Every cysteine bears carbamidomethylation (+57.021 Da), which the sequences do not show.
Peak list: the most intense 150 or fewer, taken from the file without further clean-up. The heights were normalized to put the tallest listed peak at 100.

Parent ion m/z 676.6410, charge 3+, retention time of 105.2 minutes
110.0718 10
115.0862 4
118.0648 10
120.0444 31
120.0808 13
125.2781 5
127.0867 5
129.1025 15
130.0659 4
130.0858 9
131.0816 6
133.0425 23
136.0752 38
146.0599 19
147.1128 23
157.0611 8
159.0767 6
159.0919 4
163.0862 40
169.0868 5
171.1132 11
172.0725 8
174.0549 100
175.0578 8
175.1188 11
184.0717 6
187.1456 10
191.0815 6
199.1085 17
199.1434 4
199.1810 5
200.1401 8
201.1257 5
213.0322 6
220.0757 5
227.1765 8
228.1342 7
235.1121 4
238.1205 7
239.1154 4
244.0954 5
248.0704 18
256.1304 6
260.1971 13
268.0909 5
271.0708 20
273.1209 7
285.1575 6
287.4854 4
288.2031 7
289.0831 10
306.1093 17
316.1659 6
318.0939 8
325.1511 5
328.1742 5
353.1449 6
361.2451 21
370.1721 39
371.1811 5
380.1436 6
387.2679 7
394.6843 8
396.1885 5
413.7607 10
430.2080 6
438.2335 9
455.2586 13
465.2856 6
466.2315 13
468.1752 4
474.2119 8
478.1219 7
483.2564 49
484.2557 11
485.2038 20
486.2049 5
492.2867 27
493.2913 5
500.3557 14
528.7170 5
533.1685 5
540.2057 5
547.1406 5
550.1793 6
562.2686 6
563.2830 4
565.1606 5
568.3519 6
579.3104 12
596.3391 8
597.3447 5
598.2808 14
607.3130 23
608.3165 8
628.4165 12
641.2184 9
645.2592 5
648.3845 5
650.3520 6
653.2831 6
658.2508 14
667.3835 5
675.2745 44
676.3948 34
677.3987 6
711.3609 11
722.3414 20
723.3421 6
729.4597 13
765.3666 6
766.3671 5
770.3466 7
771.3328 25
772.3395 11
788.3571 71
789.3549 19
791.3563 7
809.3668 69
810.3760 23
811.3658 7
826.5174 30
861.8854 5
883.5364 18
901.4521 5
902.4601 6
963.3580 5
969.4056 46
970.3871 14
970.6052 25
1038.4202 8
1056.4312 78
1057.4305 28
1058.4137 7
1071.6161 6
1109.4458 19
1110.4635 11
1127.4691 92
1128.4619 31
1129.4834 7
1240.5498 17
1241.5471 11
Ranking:
  W[Trp->Kynurenin]DPTGNLLASCSDDMTLK: 90%
Modifications: oxidation to kynurenine on W1 | Elemental formula: C84H134N22O32S2 | Matched intensity: 55% | Bonds covered: 12 of 17 | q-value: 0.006 | Protein match: F-box-like/WD repeat-containing protein TBL1XR1 (Tbl1xr1, Q8BHJ5) | Precursor neutral mass: 2026.901 Da | Stretches of unproven order: W1-D2, P3-L7
Fragment assignments: 1127.47 y10, 1056.43 y9, 788.36 b7, 809.37 y7, 483.26 internal PTGNL, 969.41 y8, 163.09 a1, 370.17 internal PTGN, 1057.43 y9 isotope, 492.29 y4, 771.33 b7-NH3, 147.11 y1, 810.38 y7 isotope, 607.31 y5, 133.04 C(cam) immonium, 361.25 y3, 722.34 y6, 485.20 y8++, 1109.45 y10-H2O, 789.35 b7 isotope, 248.07 internal SC, 199.11 internal PT, 1240.55 y11, 306.11 b2, 129.10 y1-H2O, 658.25 b6-NH3, 260.20 y2, 171.11 internal PT-CO, 772.34 b7-NH3 isotope, 484.26 internal PTGNL isotope, 1241.55 y11 isotope, 130.09 y1-NH3, 608.32 y5 isotope, 596.34 internal PTGNLL, 172.07 internal GN, 200.14 internal NL-CO, 227.18 internal LL, 1038.42 y9-H2O, 318.09 internal SDD, 228.13 internal NL, 770.35 b7-H2O, 273.12 internal TGN, 478.12 internal CSDD, 238.12 internal PTG-H2O, 791.36 y7-H2O, 723.34 y6 isotope, 131.08 internal TG-CO, 902.46 b8 isotope, 159.08 internal TG, 256.13 internal PTG, 285.16 internal GNL, 528.72 y9++, 901.45 b8, 199.18 internal LL-CO, 220.08 internal SC-CO, 493.29 y4 isotope, 597.34 internal PTGNLL isotope, 396.19 y7-H2O++, 159.09 W immonium

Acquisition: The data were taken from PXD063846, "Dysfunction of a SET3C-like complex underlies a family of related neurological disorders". The sample comes from Mus musculus. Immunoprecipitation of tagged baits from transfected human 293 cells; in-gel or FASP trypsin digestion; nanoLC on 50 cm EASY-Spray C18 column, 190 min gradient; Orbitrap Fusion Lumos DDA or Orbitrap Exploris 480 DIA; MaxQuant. Sample conditions: strain: Flp-In T-REx 293; material: cells; genotype: TBLR1 knockout; treatment: bait: wild-type TBLR1-mCherry. The protease here was trypsin. Fragmentation mode: HCD.